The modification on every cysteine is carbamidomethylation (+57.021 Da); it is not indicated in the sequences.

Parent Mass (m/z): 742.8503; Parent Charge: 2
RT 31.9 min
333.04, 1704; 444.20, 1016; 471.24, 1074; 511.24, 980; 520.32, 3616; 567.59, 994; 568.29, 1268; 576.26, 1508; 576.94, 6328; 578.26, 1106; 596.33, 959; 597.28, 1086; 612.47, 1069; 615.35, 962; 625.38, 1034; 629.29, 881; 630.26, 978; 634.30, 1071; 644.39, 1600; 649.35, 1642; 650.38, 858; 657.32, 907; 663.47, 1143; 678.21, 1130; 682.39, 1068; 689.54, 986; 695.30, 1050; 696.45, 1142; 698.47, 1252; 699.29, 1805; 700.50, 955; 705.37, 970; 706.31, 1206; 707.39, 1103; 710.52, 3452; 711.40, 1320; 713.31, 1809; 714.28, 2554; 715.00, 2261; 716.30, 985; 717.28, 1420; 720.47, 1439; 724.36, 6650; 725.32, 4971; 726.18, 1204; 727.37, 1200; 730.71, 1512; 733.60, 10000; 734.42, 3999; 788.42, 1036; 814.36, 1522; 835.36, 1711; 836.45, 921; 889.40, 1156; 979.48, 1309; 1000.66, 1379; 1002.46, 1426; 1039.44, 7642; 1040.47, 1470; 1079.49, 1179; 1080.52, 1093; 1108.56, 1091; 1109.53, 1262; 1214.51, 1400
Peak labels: 733.60: prec-H2O 2+, 1039.44: y9, 576.94: y10 2+, 520.32: y9 2+, 714.28: y12 2+, 713.31: y6, 333.04: b3, 814.36: y7, 576.26: y5, 1040.47: y9 iso1, 1109.53: b10, 471.24: y4-H2O, 634.30: y11 2+, 695.30: y6-H2O
ID: GCDLPQTHSLSNR - near certain, 99%
Mods: only the fixed ones
Chemical formula: C59H97N21O22S
Matched intensity: 36%
Bonds covered: 8 of 12
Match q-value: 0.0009
Precursor neutral mass: 1483.686 Da
Order not fixed by the main ion series: P5-Q6, S9-L10, S11-R13

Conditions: Spectra were acquired by CID fragmentation; the instrument was Orbitrap Fusion ETD. MS2 resolution: low (0.5 m/z tolerance). Origin: chemical peptide synthesis.